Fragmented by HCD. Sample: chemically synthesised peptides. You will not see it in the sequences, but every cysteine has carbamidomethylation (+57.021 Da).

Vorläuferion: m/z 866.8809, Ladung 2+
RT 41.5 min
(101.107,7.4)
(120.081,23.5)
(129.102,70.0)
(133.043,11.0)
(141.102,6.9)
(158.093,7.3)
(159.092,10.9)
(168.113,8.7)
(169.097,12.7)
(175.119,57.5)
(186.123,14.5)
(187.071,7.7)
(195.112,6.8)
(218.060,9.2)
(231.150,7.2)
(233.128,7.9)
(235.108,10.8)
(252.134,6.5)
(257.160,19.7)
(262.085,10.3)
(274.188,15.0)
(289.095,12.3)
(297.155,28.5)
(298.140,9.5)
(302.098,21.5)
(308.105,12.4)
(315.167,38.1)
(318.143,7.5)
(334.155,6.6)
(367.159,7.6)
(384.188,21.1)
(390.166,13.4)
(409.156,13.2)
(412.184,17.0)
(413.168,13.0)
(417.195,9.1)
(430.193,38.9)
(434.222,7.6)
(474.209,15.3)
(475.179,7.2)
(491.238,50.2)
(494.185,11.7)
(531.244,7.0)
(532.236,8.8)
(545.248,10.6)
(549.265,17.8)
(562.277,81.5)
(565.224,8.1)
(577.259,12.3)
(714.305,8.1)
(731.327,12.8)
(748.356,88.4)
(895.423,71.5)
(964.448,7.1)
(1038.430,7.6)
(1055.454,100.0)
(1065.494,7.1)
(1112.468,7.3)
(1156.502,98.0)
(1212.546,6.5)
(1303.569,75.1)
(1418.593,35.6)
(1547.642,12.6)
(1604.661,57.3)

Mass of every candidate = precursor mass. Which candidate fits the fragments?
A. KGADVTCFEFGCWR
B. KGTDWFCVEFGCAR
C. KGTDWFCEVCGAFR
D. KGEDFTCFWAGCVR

Candidate D. The counts of b and y ions that match are 6 for A, 4 for B, 4 for C and 17 for D.

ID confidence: firm
Peak assignments:
  101.107 a(1)
  120.081 immonium F
  133.043 immonium C(cam)
  158.093 y(1)-NH3
  159.092 immonium W
  168.113 b(2)-H2O
  169.097 b(2)-NH3
  175.119 y(1)
  186.123 b(2)
  187.071 int. GE
  218.060 int. GC
  257.160 y(2)-NH3
  262.085 int. TC
  274.188 y(2)
  289.095 int. AGC
  297.155 b(3)-H2O
  298.140 b(3)-NH3
  302.098 int. GED
  308.105 int. CF
  315.167 b(3)
  334.155 int. FW
  409.156 int. FTC
  412.184 b(4)-H2O
  413.168 b(4)-NH3
  417.195 y(3)-NH3
  430.193 b(4)
  434.222 y(3)
  474.209 y(4)-NH3
  475.179 int. WAGC
  491.238 y(4)
  494.185 int. CFW
  545.248 y(5)-NH3
  549.265 a(5)
  562.277 y(5)
  565.224 int. CFWA
  577.259 b(5)
  731.327 y(6)-NH3
  748.356 y(6)
  895.423 y(7)
  1038.430 y(8)-NH3
  1055.454 y(8)
  1156.502 y(9)
  1303.569 y(10)
  1418.593 y(11)
  1547.642 y(12)
  1604.661 y(13)